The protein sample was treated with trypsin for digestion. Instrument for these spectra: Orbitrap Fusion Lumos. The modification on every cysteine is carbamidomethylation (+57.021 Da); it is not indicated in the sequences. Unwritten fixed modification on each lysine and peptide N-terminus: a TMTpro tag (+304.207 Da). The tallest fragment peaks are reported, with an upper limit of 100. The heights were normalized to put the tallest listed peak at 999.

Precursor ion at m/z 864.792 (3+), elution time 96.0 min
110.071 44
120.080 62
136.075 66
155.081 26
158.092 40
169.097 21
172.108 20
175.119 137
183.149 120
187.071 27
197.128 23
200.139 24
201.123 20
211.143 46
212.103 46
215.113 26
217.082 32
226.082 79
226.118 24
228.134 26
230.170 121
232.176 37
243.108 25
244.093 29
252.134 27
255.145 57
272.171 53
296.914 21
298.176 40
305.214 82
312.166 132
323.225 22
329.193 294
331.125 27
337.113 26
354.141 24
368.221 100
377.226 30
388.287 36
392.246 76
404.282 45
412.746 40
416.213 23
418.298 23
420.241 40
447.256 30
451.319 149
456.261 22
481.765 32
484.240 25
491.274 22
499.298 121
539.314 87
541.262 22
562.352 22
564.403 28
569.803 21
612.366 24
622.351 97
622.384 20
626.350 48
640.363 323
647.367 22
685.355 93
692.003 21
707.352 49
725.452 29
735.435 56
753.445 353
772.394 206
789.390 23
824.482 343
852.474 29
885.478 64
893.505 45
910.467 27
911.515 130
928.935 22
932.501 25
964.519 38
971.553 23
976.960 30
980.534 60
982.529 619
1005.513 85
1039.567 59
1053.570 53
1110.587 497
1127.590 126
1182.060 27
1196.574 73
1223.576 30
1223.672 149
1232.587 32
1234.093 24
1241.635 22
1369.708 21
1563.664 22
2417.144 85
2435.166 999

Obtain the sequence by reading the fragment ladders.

Given a precursor m/z of 864.792 and a charge of 3+, the neutral mass equals 2591.354 Da.

Start at 19.018 (water plus a proton) and follow the y series from the C-terminus:
y1 175.119: +156.101 = R
y3 329.193: +154.074 = a gap, perhaps G + P
y5 499.298: +170.105 = a gap, perhaps A + V, or G + L/I
y7 685.355: +186.057 = a gap, perhaps A + D, or E + G
y8 772.394: +87.039 = S
y9 885.478: +113.084 = L/I
y10 982.529: +97.051 = P
y11 1053.570: +71.041 = A
y12 1110.587: +57.017 = G
y13 1223.672: +113.085 = L/I
How far from the last y ion to MH+? 1368.69 = an open gap

Series: b; read from: N-terminus; start: a proton (1.007):
b1 392.246: +391.239 = S with the terminal +304.21
b2 539.314: +147.068 = F
b3 640.363: +101.049 = T
b4 753.445: +113.082 = L/I
b5 824.482: +71.037 = A
b6 911.515: +87.033 = S
b8 1127.590: +216.075 = a gap, perhaps D + T, or E + S
b9 1241.635: +114.045 = N

From b 1241.635, y 1223.672 and the neutral mass: 128.06 = Q

Result: SFTLAS[gap 216.075]NQLGAPLS[gap 186.057][gap 170.105][gap 154.074]R, incomplete where a mass is shown. Read L as L or I.

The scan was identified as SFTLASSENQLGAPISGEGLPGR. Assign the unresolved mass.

The gap of 216.075 is SE, calculated 216.075.
The gap of 186.057 is GE, calculated 186.064.
The gap of 170.105 is GL, calculated 170.106.
The gap of 154.074 is PG, calculated 154.074.
The whole peptide comes to 2591.352 Da, against 2591.354 measured.

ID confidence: firm
What each peak is: 175.12 y1; 329.19 y3; 499.30 y5; 685.36 y7; 772.39 y8; 885.48 y9; 982.53 y10; 1053.57 y11; 1110.59 y12; 1223.67 y13; 392.25 b1; 539.31 b2; 640.36 b3; 753.45 b4; 824.48 b5; 911.52 b6; 1127.59 b8; 1241.64 b9; 158.09 y1-NH3; 215.11 y2-NH3; 312.17 y3-NH3; 964.52 y10-H2O; 622.35 b3-H2O; 735.44 b4-H2O; 893.51 b6-H2O; 980.53 b7-H2O; 612.37 a3; 725.45 a4; 155.08 internal PG; 169.10 internal AP; 183.15 internal PI-CO; 187.07 internal GE; 201.12 internal IS; 211.14 internal PI; 217.08 internal SE; 226.08 internal EN-H2O; 226.12 internal GAP; 243.11 internal NQ; 244.09 internal EN; 298.18 internal PIS; 331.13 internal SEN; 484.24 internal PISGE; 541.26 internal PISGEG; 120.08 imm(F); 305.21 whole tag